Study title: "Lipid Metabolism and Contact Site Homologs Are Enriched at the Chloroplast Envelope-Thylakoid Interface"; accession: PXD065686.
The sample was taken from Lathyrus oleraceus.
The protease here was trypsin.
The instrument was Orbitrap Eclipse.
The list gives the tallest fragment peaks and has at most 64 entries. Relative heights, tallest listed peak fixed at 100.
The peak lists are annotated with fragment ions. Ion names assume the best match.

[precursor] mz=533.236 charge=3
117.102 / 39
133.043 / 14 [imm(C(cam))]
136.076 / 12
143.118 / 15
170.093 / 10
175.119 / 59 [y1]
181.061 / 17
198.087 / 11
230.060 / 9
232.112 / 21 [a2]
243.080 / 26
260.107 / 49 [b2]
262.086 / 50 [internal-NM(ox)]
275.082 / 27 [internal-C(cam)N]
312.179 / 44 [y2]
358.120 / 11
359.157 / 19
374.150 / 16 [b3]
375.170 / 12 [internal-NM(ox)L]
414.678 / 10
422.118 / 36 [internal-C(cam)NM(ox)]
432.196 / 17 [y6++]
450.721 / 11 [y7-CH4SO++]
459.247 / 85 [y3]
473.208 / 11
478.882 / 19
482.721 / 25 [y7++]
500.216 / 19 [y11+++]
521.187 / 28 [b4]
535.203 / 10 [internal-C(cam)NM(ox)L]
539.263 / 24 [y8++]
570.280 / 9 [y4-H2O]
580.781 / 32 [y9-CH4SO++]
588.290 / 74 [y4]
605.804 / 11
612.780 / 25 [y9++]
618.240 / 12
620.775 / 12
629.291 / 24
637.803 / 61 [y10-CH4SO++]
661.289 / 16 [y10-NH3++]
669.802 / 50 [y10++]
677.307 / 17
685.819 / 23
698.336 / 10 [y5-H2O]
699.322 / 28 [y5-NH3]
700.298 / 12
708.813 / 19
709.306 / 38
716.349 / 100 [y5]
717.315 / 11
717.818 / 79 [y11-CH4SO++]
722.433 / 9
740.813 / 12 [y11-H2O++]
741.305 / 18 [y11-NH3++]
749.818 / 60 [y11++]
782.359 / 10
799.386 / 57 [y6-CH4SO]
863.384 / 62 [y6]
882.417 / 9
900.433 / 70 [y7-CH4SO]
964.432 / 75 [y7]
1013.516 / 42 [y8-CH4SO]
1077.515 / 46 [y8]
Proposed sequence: VC(cam)NM(ox)LTM(ox)QEFHR - 0.99
Formula: C65H104N20O21S3
Calculated monoisotopic mass: 1596.6847 Da
Matched intensity: 78%